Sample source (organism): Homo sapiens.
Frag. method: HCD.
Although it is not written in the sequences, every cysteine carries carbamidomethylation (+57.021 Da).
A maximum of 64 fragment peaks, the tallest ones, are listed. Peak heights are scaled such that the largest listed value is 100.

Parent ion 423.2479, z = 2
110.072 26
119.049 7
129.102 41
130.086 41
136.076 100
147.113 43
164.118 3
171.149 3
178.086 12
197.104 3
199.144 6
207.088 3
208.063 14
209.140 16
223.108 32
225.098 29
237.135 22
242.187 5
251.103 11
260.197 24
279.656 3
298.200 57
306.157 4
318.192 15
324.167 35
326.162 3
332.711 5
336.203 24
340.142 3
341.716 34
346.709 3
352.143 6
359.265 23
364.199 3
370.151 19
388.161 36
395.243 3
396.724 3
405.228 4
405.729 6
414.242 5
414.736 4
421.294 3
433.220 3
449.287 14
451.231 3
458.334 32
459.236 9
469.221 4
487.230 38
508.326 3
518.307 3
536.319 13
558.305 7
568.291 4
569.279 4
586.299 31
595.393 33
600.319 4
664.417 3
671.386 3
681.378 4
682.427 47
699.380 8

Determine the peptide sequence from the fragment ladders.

Taking the precursor at m/z 423.2479 with its charge of 2+, we get a neutral mass of 844.481 Da.

Start at 19.018 (water plus a proton) and follow the y series from the C-terminus:
y1 147.113: +128.095 = K
y2 260.197: +113.084 = L/I
y3 359.265: +99.068 = V
y4 458.334: +99.069 = V
y5 595.393: +137.059 = H
y6 682.427: +87.034 = S
Remainder from the last y ion to MH+: 163.06 = Y

The b ions, taken from the N-terminus, build up from a proton (1.007):
b2 251.103: +250.096 = a gap, perhaps S + Y
b3 388.161: +137.058 = H
b4 487.230: +99.069 = V
b5 586.299: +99.069 = V
b6 699.380: +113.081 = L/I
(MH+ - H2O) less the final b ion: 128.10 = K

YSHVVLK matches; calculated mass 844.481 Da. The ladders do not distinguish L from I.

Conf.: 99%
Ion assignments: 110.072 = immonium H | 129.102 = y1-H2O | 130.086 = y1-NH3 | 136.076 = immonium Y | 147.113 = y1 | 171.149 = internal-VV-CO | 197.104 = internal-SH-CO | 199.144 = internal-VV | 207.088 = internal-SH-H2O | 209.140 = internal-HV-CO | 223.108 = a2 | 225.098 = internal-SH | 237.135 = internal-HV | 242.187 = y2-H2O | 251.103 = b2 | 260.197 = y2 | 298.200 = y5^2 | 306.157 = internal-SHV-H2O | 324.167 = internal-SHV | 332.711 = y6-H2O^2 | 336.203 = internal-HVV | 341.716 = y6^2 | 359.265 = y3 | 370.151 = b3-H2O | 388.161 = b3 | 414.242 = precursor-H2O^2 | 414.736 = precursor-NH3^2 | 449.287 = internal-HVVL | 458.334 = y4 | 459.236 = a4 | 469.221 = b4-H2O | 487.230 = b4 | 558.305 = a5 | 568.291 = b5-H2O | 586.299 = b5 | 595.393 = y5 | 664.417 = y6-H2O | 671.386 = a6 | 681.378 = b6-H2O | 682.427 = y6 | 699.380 = b6